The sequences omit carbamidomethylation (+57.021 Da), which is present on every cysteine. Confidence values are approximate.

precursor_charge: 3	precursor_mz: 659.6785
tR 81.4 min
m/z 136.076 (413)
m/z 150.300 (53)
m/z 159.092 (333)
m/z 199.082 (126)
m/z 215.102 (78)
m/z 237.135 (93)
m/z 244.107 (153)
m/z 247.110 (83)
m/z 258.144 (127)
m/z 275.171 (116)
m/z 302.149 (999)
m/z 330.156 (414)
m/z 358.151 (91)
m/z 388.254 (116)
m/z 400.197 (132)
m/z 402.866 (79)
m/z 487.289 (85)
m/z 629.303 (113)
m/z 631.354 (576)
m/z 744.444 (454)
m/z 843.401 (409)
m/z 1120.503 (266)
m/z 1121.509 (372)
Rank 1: VHYAGTVDYNILGWLQK
ID confidence: 99%
Alternative assignments: none
PTMs: none
Elemental formula: C93H137N23O25
Theoretical neutral mass: 1976.0156 Da
Precursor error: -1.0 ppm
Explained intensity: 59%
Bond coverage: 9 of 16
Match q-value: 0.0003
Protein: Myosin-7 (Myh7, Q91Z83)
Protein's organism: Mus musculus
Measured neutral mass: 1976.014 Da
Specificity: one end was not made by the enzyme
Labelled peaks:
136.08	immonium Y
159.09	immonium W
215.10	internal-VD
237.14	b2
244.11	internal-GW
258.14	y2-NH3
275.17	y2
388.25	y3
400.20	b3
629.30	b6
631.35	y5
744.44	y6
843.40	b8
1120.50	b10

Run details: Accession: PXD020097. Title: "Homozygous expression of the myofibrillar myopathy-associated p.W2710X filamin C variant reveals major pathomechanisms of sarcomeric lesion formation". Sampled organism(s): Mus musculus. The protease here was trypsin. Instrument used: Q Exactive.